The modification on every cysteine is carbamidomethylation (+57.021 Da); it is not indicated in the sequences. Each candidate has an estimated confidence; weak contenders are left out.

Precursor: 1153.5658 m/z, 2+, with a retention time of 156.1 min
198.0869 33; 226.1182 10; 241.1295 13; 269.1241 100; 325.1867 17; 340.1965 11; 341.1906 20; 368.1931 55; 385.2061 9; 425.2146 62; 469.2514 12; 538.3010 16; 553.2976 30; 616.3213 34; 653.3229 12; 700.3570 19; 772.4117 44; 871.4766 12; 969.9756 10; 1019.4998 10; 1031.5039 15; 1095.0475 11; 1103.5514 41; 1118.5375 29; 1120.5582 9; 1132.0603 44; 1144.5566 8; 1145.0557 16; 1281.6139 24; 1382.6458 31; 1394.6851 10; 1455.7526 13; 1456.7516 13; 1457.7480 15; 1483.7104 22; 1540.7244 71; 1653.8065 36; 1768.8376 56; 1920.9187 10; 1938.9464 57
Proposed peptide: (carb)-GPAVGIDLGTTYSCVGVFQHGK
Confidence: 0.99
Modifications: carbamylation on the N-terminus
Chemical formula: C101H156N28O32S
Theoretical neutral mass: 2305.1161 Da
Mass error: +0.4 ppm
Explained intensity: 87%
Bond coverage: 18 of 21
Species: Homo sapiens
Assigned peaks: 198.0869 b2, 241.1295 a3, 269.1241 b3, 325.1867 int. PAVG, 340.1965 a4, 341.1906 y3, 368.1931 b4, 385.2061 int. VGID, 425.2146 b5, 469.2514 y4, 538.3010 b6, 553.2976 int. PAVGID, 616.3213 y5, 653.3229 b7, 772.4117 y7, 871.4766 y8, 969.9756 y18(2+), 1019.4998 y19(2+), 1031.5039 y9, 1095.0475 y21-NH3(2+), 1103.5514 y21(2+), 1118.5375 y10, 1144.5566 precursor-H2O(2+), 1145.0557 precursor-NH3(2+), 1281.6139 y11, 1382.6458 y12, 1483.7104 y13, 1540.7244 y14, 1653.8065 y15, 1768.8376 y16, 1920.9187 y18-H2O, 1938.9464 y18

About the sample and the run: The sample material stems from Homo sapiens. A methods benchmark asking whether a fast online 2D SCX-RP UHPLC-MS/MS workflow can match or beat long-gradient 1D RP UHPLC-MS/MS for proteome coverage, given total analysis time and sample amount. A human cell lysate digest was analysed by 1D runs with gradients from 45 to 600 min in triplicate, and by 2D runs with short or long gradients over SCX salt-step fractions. The sample: material: cell lysate tryptic digest; method: 1D RP UHPLC-MS/MS, 240 min gradient. Proteolytic enzyme: trypsin. Peptide fragmentation: HCD.